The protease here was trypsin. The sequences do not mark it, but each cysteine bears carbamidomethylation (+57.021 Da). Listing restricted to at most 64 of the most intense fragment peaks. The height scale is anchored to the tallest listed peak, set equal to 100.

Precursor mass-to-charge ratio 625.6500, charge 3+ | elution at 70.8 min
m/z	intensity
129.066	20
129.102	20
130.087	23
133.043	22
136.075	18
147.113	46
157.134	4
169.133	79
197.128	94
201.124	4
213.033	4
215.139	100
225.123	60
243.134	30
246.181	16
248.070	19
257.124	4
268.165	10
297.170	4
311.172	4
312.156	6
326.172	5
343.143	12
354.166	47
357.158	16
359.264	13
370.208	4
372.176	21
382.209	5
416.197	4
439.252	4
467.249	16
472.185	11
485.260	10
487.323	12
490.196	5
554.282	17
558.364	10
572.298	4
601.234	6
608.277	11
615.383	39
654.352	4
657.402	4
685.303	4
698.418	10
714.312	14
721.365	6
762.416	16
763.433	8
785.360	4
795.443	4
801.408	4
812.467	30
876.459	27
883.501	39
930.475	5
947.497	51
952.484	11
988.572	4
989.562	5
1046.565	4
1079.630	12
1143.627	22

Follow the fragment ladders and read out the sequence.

Precursor (3+) at m/z 625.6500: neutral mass 1873.928 Da.

y ladder (C-terminus first), start = water + proton (19.018):
y1 147.113: +128.095 = K
y2 246.181: +99.068 = V
y3 359.264: +113.083 = L/I
y4 487.323: +128.059 = Q
y5 558.364: +71.041 = A
y6 615.383: +57.019 = G
y7 762.416: +147.033 = M(+15.99)
y8 876.459: +114.043 = N
y9 947.497: +71.038 = A
y10 1046.565: +99.068 = V
y11 1143.627: +97.062 = P
Going from the last y ion to the whole peptide (MH+): 731.31 = a gap (residues unknown)

Start at 1.007 (a proton) and follow the b series from the N-terminus:
b2 243.134: +242.127 = possibly E + L/I, or K + N
b3 372.176: +129.042 = E
b4 485.260: +113.084 = L/I

b 485.260 plus y 1143.627 differs from the neutral mass plus two protons by 247.06 = possibly C(+57.02) + S

What the steps support is [242.127 Da]EL[247.06 Da]PVANM[Oxidation]GAQLVK; they leave the rest open. L stands for leucine or isoleucine, which have the same mass.

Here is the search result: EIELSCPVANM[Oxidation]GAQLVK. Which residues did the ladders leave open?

242.127 = EI (calculated 242.127)
247.06 = SC[Carbamidomethyl] (calculated 247.063)
Whole peptide: calculated 1873.928 Da, measured 1873.928.

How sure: confident, 99%
Ions assigned:
  129.07 internal-GA
  129.10 y1-H2O
  130.09 y1-NH3
  133.04 imm. C(cam)
  147.11 y1
  169.13 internal-PV-CO
  197.13 internal-PV
  201.12 internal-LS
  215.14 a2
  225.12 b2-H2O
  243.13 b2
  246.18 y2
  248.07 internal-SC
  257.12 internal-GAQ
  268.17 internal-PVA
  354.17 b3-H2O
  357.16 internal-CPV
  359.26 y3
  370.21 internal-GAQL
  372.18 b3
  382.21 internal-PVAN
  467.25 b4-H2O
  485.26 b4
  487.32 y4
  490.20 internal-ELSC
  554.28 b5-H2O
  558.36 y5
  615.38 y6
  698.42 y7-CH4SO
  714.31 b6-H2O
  762.42 y7
  812.47 y8-CH4SO
  876.46 y8
  883.50 y9-CH4SO
  930.48 y9-NH3
  947.50 y9
  1046.57 y10
  1143.63 y11